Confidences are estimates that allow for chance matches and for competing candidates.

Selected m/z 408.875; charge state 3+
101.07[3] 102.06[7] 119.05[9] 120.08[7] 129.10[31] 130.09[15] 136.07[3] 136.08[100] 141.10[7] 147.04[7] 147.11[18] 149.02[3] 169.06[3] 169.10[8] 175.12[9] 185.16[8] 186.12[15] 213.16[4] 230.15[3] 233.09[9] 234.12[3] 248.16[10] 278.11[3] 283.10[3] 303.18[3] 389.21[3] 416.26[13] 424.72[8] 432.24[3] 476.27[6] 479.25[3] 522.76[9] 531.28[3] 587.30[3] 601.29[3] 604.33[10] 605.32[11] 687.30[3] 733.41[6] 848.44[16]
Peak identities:
147.11,y1 +K
248.16,y2 +T
476.27,y4 +EV
605.32,y5 +E
733.41,y6 +K
848.44,y7 +D
424.72,y7^2
531.28,y9^2 +NV
278.11,b2 +YN
129.10,y1-H2O
130.09,y1-NH3
230.15,y2-H2O
587.30,y5-H2O
522.76,y9-NH3^2
102.06,imm E
136.08,imm Y
Peptide candidates:
1. YNVDKEEVTK, 99%
Modified residues: none | Elemental formula: C53H85N13O20 | Calculated monoisotopic mass: 1223.6034 Da | Cleavages seen: 8 of 9 | Protein match: P-type Ca(2+) transporter (CD630_16370, Q186J2) | Taxon: Clostridioides difficile

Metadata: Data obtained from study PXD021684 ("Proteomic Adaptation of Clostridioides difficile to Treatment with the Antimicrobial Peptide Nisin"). The sample was obtained from Clostridioides difficile 630. Protease used: trypsin. The fragments were produced by HCD.